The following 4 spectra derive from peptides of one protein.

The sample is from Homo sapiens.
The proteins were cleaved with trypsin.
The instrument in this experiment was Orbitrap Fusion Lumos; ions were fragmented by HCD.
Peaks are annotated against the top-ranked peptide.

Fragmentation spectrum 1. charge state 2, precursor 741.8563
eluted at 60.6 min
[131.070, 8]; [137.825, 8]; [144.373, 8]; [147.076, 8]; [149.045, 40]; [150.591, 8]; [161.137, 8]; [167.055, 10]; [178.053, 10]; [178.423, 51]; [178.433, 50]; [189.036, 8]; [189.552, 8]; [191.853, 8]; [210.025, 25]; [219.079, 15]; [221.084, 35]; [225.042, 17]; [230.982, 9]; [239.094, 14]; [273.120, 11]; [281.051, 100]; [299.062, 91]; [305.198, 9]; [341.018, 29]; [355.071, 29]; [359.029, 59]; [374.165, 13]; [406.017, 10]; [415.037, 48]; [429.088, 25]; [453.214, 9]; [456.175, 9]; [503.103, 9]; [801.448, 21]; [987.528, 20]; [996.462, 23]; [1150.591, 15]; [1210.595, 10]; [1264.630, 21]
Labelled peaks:
219.079  y2
996.462  y8
1210.595  y10
273.120  b3
374.165  b4
801.448  b8
987.528  b9
1150.591  b10
1264.630  b11
Sequence: SGQTLSKVWYNCP
Conf.: confident, 99%

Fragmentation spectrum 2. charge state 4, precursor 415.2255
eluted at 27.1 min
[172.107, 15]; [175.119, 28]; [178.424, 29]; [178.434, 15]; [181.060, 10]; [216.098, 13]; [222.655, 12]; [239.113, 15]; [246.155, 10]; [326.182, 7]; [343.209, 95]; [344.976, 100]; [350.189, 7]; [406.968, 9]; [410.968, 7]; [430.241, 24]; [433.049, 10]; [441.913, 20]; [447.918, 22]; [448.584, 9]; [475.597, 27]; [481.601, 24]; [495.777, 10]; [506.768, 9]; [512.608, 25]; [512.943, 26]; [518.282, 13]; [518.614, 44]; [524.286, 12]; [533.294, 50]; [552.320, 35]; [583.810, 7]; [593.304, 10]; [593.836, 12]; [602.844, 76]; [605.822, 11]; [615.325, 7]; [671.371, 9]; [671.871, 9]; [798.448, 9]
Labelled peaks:
175.119  y1
246.155  y2
343.209  y3
172.107  y3²⁺
430.241  y4
593.304  y5
495.777  y8²⁺
552.320  y9²⁺
602.844  y10²⁺
671.371  y11²⁺
447.918  y11³⁺
481.601  y12³⁺
524.286  y13³⁺
216.098  b2
533.294  b9²⁺
326.182  y3-NH3
593.836  y10-H2O²⁺
605.822  b10-H2O²⁺
410.968  parent-NH3⁴⁺
239.113  internal TH
671.871  y11²⁺+i
Sequence: SQTHTIRIQYSPAR
Conf.: confident, 99%

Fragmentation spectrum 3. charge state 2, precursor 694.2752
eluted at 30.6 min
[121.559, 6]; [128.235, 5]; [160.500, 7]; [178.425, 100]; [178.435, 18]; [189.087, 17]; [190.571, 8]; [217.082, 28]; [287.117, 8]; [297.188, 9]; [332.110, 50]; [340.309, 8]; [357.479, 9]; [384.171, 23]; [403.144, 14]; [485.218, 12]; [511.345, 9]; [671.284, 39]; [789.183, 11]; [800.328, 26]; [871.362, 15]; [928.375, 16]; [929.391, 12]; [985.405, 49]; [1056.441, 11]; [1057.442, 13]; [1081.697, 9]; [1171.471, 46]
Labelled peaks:
287.117  y2
384.171  y3
485.218  y4
671.284  y6
800.328  y7
871.362  y8
928.375  y9
985.405  y10
1056.441  y11
1171.471  y12
217.082  b2
332.110  b3
403.144  b4
189.087  a2
1057.442  y11+i
Sequence: SEDAGGAEGETPHM
Conf.: confident, 99%

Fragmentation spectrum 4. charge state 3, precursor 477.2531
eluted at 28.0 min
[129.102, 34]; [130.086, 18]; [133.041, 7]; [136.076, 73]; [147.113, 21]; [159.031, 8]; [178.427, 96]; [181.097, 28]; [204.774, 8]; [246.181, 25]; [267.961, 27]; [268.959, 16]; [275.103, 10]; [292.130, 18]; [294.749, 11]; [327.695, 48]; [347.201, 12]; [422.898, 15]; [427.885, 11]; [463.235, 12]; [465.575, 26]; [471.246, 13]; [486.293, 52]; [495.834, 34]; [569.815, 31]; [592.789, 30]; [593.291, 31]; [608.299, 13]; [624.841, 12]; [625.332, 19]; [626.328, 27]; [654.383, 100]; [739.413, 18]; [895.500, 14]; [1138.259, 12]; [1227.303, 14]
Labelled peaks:
147.113  y1
246.181  y2
626.328  y5
739.413  y6
895.500  y8
569.815  y10²⁺
422.898  y11³⁺
292.130  b2
471.246  b8²⁺
592.789  b10²⁺
129.102  y1-H2O
130.086  y1-NH3
624.841  y11-H2O²⁺
625.332  y11-NH3²⁺
275.103  b2-NH3
136.076  Y immonium
593.291  b10²⁺+i
Sequence: YQDKGVLHNEVK
Conf.: confident, 99%

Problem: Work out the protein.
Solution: Proteoglycan 4 (PRG4, Q92954).

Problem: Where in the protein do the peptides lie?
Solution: SEDAGGAEGETPHM (1094-1107), SQTHTIRIQYSPAR (1311-1324), YQDKGVLHNEVK (1327-1338), SGQTLSKVWYNCP (1392-1404).

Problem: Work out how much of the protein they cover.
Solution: Of the 1404 residues in the protein, the peptides cover 53, or 4%.